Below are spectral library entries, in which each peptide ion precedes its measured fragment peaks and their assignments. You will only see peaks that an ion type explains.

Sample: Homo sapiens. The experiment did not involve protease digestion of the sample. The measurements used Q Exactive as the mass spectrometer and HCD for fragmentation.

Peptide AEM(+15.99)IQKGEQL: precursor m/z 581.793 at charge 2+
84.045 : 416 immonium E-18
84.081 : 334 immonium K-17
86.097 : 1000 immonium L/I
101.071 : 390 immonium Q
102.055 : 331 immonium E
132.102 : 402 y(1)
173.092 : 761 a(2)
186.124 : 120 internal KG
187.071 : 134 internal GE
201.087 : 785 b(2)
242.150 : 426 y(2)-18
243.134 : 374 y(2)-17
260.161 : 219 y(2)
348.122 : 707 b(3)
389.184 : 119 internal M(+15.99)IQ
443.227 : 124 internal QKGE
452.217 : 132 b(8)^2
461.203 : 137 b(4)
481.753 : 117 y(8)^2
549.792 : 294 precursor-64^2
573.286 : 161 precursor-17^2
574.321 : 397 y(5)
589.260 : 121 b(5)
684.369 : 227 y(6)-18
685.350 : 327 y(6)-17
702.378 : 324 y(6)
798.435 : 116 y(7)-17
815.465 : 392 y(7)
839.427 : 125 b(8)-64
903.421 : 416 b(8)
962.500 : 367 y(8)
Confidence in the match: almost certain, 99%

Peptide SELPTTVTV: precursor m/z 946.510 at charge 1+
70.066 : 112 immonium P
86.097 : 121 immonium L/I
201.124 : 52 y(2)-18
217.082 : 131 b(2)
219.134 : 90 y(2)
282.145 : 376 internal PTT-18
300.155 : 203 internal PTT
302.170 : 42 a(3)
312.192 : 49 internal LPT
330.165 : 177 b(3)
399.226 : 385 a(4)
401.242 : 52 y(4)-18
427.219 : 41 b(4)
500.272 : 219 a(5)
528.266 : 60 b(5)
599.341 : 146 y(6)-18
611.303 : 244 b(6)-18
617.350 : 1000 y(6)
629.314 : 166 b(6)
700.387 : 145 a(7)
710.371 : 524 b(7)-18
728.382 : 365 b(7)
730.437 : 136 y(7)
811.418 : 85 b(8)-18
829.429 : 93 b(8)
Confidence in the match: almost certain, 99%